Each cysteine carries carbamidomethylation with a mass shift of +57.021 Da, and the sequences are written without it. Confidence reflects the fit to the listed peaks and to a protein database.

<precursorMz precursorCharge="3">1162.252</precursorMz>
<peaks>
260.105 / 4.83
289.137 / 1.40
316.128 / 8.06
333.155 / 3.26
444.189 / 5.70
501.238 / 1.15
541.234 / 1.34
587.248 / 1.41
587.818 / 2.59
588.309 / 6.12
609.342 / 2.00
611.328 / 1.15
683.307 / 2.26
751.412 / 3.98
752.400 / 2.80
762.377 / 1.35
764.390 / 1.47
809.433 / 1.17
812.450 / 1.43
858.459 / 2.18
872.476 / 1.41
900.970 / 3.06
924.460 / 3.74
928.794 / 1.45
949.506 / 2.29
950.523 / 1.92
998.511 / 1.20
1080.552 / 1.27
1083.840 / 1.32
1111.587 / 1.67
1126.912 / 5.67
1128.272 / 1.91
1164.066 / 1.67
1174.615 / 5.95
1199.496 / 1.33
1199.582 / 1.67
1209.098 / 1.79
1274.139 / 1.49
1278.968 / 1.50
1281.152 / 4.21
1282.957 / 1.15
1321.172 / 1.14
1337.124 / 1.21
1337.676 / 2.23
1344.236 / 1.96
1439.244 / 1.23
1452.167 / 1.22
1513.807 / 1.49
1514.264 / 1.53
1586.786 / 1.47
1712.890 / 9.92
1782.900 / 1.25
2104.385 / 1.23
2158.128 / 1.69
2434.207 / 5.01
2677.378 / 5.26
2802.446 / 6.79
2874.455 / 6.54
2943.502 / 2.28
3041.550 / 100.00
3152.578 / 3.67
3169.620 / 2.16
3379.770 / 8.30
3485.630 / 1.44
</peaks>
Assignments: 751.412 -> y6, 949.506 -> y8, 1174.615 -> y10, 587.818 -> y10++, 1712.890 -> y16, 2158.128 -> y20, 1281.152 -> y23++, 1337.676 -> y24++, 2802.446 -> y25, 3041.550 -> y28, 3169.620 -> y29, 316.128 -> b3, 444.189 -> b4, 541.234 -> b5, 683.307 -> b7, 924.460 -> b9, 1199.582 -> b11, 1782.900 -> y17-NH3, 3152.578 -> y29-NH3, 260.105 -> int MQ
Candidate sequences:
1) (+42.01)-AAMQPAAQLQFQNLMSPSGPSLPQPTPIHQEK: very likely
Modified residues: acetylation on the N-terminus; Formula: C153H242N42O47S2; Intensity explained: 64%; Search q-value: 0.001; Observed mass: 3483.734 Da

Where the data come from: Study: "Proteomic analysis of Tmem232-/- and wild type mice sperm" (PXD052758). Source species: Mus musculus. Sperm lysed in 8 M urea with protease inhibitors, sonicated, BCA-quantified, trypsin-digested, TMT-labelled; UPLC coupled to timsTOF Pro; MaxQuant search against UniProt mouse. Sample details: material: sperm from caudal epididymis; time: 8 weeks old; multiplexed genotypes: Tmem232 knockout and wild type. The proteins were cleaved with trypsin. Run on timsTOF Pro. Where isotope peaks gave a fragment's charge, it was converted to its singly charged m/z.